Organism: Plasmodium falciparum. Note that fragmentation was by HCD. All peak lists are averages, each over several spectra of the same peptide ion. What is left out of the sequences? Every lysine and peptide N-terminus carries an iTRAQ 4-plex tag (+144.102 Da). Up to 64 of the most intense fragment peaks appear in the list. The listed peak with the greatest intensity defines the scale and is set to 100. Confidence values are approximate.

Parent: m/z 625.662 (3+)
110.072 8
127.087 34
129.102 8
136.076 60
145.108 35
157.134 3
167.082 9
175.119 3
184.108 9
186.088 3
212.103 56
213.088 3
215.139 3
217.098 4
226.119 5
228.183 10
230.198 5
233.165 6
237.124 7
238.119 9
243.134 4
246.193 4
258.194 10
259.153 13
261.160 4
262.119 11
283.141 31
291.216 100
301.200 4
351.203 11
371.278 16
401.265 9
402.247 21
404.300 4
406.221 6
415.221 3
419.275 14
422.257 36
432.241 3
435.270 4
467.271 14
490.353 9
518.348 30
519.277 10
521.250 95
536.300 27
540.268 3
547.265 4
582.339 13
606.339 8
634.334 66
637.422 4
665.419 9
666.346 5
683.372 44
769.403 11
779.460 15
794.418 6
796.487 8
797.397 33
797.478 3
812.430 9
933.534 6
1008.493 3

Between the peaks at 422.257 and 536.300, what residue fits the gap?
The gap amounts to 114.043; the matching residue is asparagine (N) at residue mass 114.043.

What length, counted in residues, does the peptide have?
13 residues long.

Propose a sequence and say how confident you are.
- NFDLYPNAIFNMK	99%

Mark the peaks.
291.216 (y1); 422.257 (y2); 536.300 (y3); 683.372 (y4); 259.153 (b1); 406.221 (b2); 521.250 (b3); 634.334 (b4); 797.397 (b5); 1008.493 (b7); 519.277 (y3-NH3); 666.346 (y4-NH3); 606.339 (a4); 769.403 (a5); 184.108 (int(PN-CO)); 186.088 (int(NA)); 212.103 (int(PN)); 233.165 (int(IF-CO)); 261.160 (int(IF)); 262.119 (int(FN)); 283.141 (int(PNA)); 136.076 (immonium Y); 145.108 (cleaved tag)

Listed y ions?
y1, y2, y3 and y4.

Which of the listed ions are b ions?
b1, b2, b3, b4, b5 and b7.

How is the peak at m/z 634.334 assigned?
The identity of the m/z 634.334 peak is b4: the first 4 residues (NFDL), charge 1+.